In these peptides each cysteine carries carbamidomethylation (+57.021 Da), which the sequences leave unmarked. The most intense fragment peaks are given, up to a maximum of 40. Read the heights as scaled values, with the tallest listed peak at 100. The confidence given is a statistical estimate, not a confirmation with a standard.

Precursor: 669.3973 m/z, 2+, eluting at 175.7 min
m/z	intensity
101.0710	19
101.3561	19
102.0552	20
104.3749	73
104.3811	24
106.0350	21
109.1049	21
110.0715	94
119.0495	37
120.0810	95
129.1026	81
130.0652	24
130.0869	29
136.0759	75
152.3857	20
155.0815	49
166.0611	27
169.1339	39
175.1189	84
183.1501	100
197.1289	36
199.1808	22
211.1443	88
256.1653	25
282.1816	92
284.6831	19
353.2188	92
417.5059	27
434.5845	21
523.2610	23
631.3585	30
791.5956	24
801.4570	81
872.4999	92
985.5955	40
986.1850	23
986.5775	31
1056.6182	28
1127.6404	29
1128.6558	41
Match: PLAAIAGLTAAAAAR (prob. 0.99)
Modified residues: none; Chemical formula: C59H104N18O17; Error: -2.0 ppm; Bond coverage: 7 of 14; Species: Bordetella bronchiseptica
Ion assignments:
101.0710	19	unknown
101.3561	19	unknown
102.0552	20	unknown
104.3749	73	unknown
104.3811	24	unknown
106.0350	21	unknown
109.1049	21	unknown
110.0715	94	unknown
119.0495	37	unknown
120.0810	95	unknown
129.1026	81	unknown
130.0652	24	unknown
130.0869	29	unknown
136.0759	75	unknown
152.3857	20	unknown
155.0815	49	unknown
166.0611	27	unknown
169.1339	39	unknown
175.1189	84	y1
183.1501	100	a2
197.1289	36	unknown
199.1808	22	unknown
211.1443	88	b2
256.1653	25	internal LAA
282.1816	92	b3
284.6831	19	unknown
353.2188	92	b4
417.5059	27	unknown
434.5845	21	unknown
523.2610	23	unknown
631.3585	30	y7
791.5956	24	unknown
801.4570	81	y9
872.4999	92	y10
985.5955	40	unknown
986.1850	23	unknown
986.5775	31	unknown
1056.6182	28	y12
1127.6404	29	unknown
1128.6558	41	unknown

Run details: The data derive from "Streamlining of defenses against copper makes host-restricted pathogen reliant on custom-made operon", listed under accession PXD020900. Source organism: Bordetella bronchiseptica. The sample: material: cells; medium: Stainer-Scholte medium. Cleavage enzyme: trypsin. Instrument | Q Exactive.